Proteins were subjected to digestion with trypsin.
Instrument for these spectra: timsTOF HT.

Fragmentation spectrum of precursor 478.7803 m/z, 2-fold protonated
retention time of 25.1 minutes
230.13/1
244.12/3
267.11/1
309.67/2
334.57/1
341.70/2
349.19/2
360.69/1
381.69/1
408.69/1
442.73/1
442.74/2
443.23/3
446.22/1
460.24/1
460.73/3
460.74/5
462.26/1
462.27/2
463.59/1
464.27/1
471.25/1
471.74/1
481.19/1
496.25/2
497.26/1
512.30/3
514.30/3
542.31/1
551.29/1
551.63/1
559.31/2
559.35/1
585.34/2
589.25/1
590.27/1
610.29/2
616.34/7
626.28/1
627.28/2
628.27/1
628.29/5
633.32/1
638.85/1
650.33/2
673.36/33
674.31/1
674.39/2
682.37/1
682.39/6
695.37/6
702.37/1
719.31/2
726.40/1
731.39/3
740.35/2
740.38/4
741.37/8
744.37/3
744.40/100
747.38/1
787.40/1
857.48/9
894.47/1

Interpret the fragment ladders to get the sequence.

The precursor sits at m/z 478.7803 with charge 2+, so the neutral mass is 955.546 Da.

The y series is read from the C-terminus and starts from water plus a proton (19.018):
y? 349.19: +330.17 = an open gap
y? 462.27: +113.08 = L/I
y? 559.31: +97.04 = P
y? 616.34: +57.03 = G
y? 673.36: +57.02 = G
y? 744.40: +71.04 = A
y? 857.48: +113.08 = L/I
Gap from the last y ion to MH+: 99.07 = V

Partial sequence: VLAGGPL[330.17]. Each L may be isoleucine.

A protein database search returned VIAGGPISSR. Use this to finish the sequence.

330.17 Da is SSR, whose residues add up to 330.165.
Calculated mass 955.545 Da; observed 955.546 Da.

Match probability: 99%
Matched peaks: 349.19 -> y3; 462.27 -> y4; 559.31 -> y5; 616.34 -> y6; 673.36 -> y7; 726.40 -> y8-H2O; 744.40 -> y8; 857.48 -> y9